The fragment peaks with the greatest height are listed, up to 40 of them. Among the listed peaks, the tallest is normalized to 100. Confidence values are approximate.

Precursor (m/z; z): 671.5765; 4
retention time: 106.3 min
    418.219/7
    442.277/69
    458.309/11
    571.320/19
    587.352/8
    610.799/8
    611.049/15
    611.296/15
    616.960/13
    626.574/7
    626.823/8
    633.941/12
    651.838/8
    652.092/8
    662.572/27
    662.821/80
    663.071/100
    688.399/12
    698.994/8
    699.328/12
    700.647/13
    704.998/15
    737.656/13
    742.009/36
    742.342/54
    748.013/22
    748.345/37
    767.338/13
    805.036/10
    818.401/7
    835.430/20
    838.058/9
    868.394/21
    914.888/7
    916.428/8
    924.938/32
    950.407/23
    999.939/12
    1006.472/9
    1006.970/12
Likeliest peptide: QPHFGGEVSPHQDATFLYTEPLGR - 90%
Formula: C121H175N33O37; Calculated monoisotopic mass: 2682.2827 Da; Precursor error: -2.1 ppm; Backbone bonds with an ion: 5 of 23; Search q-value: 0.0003; From protein: Phytanoyl-CoA dioxygenase domain-containing protein 1 (Phyhd1, Q9DB26); Taxon: Mus musculus; Neutral mass: 2682.277 Da
Interpreted peaks: 442.28 [y4], 748.35 [b20 3+ M+1], 924.94 [b17 2+], 748.01 [b20 3+], 868.39 [b16 2+], 835.43 [y7], 571.32 [y5], 705.00 [b19 3+], 616.96 [b17 3+], 1006.97 [b18 2+ M+1], 1006.47 [b18 2+], 916.43 [b17-NH3 2+], 418.22 [y7 2+], 818.40 [y7-NH3]

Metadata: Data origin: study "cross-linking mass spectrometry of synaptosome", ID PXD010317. The origin of the sample is Mus musculus. The sample: run type: fraction series; strain: C57BL/6; material: hippocampus; extract: synaptosome fraction; treatment: DSSO cross-linking; fraction: SCX fraction 18. Protein cleavage by trypsin. Run on LTQ Orbitrap Elite, fragmented with CID.